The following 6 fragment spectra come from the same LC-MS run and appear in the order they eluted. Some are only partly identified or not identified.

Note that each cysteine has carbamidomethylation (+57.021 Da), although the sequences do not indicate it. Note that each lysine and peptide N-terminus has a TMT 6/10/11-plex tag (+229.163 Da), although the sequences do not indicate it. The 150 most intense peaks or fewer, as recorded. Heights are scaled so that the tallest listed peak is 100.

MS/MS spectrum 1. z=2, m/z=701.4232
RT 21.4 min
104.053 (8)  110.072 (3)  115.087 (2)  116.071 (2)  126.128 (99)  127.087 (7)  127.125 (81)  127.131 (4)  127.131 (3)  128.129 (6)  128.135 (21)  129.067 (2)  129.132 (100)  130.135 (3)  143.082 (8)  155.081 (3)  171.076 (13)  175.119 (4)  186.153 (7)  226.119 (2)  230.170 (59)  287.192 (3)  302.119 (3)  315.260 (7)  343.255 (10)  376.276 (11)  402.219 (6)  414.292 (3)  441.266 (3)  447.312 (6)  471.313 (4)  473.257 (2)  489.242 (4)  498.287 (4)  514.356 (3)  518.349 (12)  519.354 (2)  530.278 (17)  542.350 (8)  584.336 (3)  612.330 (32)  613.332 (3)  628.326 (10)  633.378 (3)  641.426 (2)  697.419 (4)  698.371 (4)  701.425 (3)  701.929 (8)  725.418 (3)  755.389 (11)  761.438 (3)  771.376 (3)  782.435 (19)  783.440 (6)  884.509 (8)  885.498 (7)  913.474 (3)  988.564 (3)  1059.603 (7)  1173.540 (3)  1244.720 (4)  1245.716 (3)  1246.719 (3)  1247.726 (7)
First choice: IAVQNEAAK
Posterior probability: 95%
Also possible: none close
Mods: only the fixed ones
Bonds covered: 6 of 8
Species: Danio rerio
Neutral mass: 1400.832 Da
Identified fragments:
126.128  reporter
127.125  reporter
127.131  reporter
127.131  reporter
128.129  reporter
128.135  reporter
129.132  reporter
130.135  reporter
230.170  intact tag
315.260  a1
343.255  b1
376.276  y1
414.292  b2
447.312  y2
518.349  y3
519.354  y3+i
641.426  b4
701.425  precursor(2+)
761.438  y5
884.509  b6
988.564  y7
1059.603  y8

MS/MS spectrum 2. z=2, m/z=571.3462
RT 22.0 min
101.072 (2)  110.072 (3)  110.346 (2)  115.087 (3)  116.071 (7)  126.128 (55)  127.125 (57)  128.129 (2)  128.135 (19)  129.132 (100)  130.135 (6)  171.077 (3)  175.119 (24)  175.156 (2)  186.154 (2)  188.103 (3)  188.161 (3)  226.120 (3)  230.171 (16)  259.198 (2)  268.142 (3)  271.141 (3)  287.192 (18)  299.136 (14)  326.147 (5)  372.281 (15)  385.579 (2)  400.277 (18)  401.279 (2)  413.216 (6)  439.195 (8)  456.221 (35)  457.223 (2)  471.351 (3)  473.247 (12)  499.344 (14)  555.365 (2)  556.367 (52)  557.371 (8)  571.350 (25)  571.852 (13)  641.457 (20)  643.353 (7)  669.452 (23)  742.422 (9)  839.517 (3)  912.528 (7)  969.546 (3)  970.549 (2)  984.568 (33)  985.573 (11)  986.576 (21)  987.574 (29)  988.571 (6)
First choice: GIVGLP[Oxidation]GQR
Posterior probability: 75%
Also possible: another sequence or form (25%)
Neutral mass: 1140.678 Da
Identified fragments:
101.072  imm(Q)
126.128  reporter
127.125  reporter
128.129  reporter
128.135  reporter
129.132  reporter
130.135  reporter
171.077  P[Oxidation]G internal
175.119  y1
230.171  intact tag
259.198  a1
287.192  b1
299.136  P[Oxidation]GQ internal
372.281  a2
400.277  b2
401.279  b2+i
456.221  y4-NH3
457.223  y4-NH3+i
471.351  a3
473.247  y4
499.344  b3
556.367  b4
557.371  b4+i
571.350  precursor(2+)
571.852  precursor(2+)+i
641.457  a5
643.353  y6
669.452  b5
742.422  y7
839.517  b7

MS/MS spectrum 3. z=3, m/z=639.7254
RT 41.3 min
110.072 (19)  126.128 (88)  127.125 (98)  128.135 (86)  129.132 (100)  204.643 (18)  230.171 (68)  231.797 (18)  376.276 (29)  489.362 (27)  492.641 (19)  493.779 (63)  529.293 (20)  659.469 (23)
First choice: RLEVSGDATVGILK with an M+1 precursor
Posterior probability: 90%
Also possible: none close
Mods: only the fixed ones
Bonds covered: 5 of 13
Species: Danio rerio
Neutral mass: 1916.154 Da (M+1 peak)
Identified fragments:
126.128  reporter
127.125  reporter
128.135  reporter
129.132  reporter
230.171  intact tag
376.276  y1
489.362  y2
493.779  b7(2+)
529.293  b8(2+)
659.469  y4

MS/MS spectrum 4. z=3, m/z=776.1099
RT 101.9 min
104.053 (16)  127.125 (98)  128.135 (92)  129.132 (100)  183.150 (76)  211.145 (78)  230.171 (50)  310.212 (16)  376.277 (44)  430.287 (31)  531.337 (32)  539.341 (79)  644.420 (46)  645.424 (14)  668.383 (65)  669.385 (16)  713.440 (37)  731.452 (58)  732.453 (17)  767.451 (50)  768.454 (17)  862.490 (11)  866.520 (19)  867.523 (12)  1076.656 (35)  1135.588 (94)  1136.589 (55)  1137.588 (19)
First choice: TVTLSMSADIPLVVEYK with an M+2 precursor
Posterior probability: 99%
Also possible: none close
Mods: only the fixed ones
Bonds covered: 12 of 16
Species: Danio rerio
Neutral mass: 2325.308 Da (M+2 peak)
Identified fragments:
104.053  imm(M)
127.125  reporter
128.135  reporter
129.132  reporter
183.150  IP-CO internal
211.145  IP internal
230.171  intact tag
310.212  PLV internal
376.277  y1
430.287  b2
531.337  b3
539.341  y2
644.420  b4
645.424  b4+i
668.383  y3
669.385  y3+i
713.440  b5-H2O
731.452  b5
732.453  b5+i
767.451  y4
768.454  y4+i
862.490  b6
866.520  y5
867.523  y5+i
1076.656  y7
1135.588  b9
1136.589  b9+i
1137.588  b9+2i

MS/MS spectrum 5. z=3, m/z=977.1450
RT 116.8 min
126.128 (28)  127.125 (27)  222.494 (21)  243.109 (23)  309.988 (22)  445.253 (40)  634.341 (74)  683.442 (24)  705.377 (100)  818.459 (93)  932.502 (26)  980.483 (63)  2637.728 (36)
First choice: EFGAALNQQASAGMTEISSFVDGVNR with an M+1 precursor
Posterior probability: 60%
Also possible: another sequence or form (40%)
Neutral mass: 2928.413 Da (M+1 peak)
Identified fragments:
126.128  reporter
127.125  reporter
243.109  NQ internal
445.253  y4
634.341  b4
705.377  b5
818.459  b6
932.502  b7
980.483  y9

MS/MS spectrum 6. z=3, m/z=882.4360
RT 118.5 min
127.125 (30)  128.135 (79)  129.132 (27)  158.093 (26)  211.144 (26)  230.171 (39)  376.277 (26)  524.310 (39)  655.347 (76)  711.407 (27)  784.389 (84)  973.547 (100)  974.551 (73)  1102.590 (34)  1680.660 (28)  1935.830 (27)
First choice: FFMENTDADAGLEPLFEAQLR with an M+2 precursor
Posterior probability: 90%
Also possible: none close
Mods: only the fixed ones
Bonds covered: 5 of 20
Species: Danio rerio
Neutral mass: 2644.286 Da (M+2 peak)
Identified fragments:
127.125  reporter
128.135  reporter
129.132  reporter
158.093  y1-NH3
211.144  PL internal
230.171  intact tag
524.310  b2
655.347  b3
784.389  b4
973.547  y8
974.551  y8+i
1102.590  y9

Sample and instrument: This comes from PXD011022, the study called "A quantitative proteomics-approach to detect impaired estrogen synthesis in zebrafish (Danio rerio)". The sample derives from Danio rerio. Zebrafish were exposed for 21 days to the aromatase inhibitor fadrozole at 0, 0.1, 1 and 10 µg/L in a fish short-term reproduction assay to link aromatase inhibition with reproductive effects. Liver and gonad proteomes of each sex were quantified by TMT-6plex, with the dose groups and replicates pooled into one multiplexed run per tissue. Conditions of this sample: material: testis; time: 21 days exposure. Digestion of the proteins employed trypsin. Instrument = Q Exactive.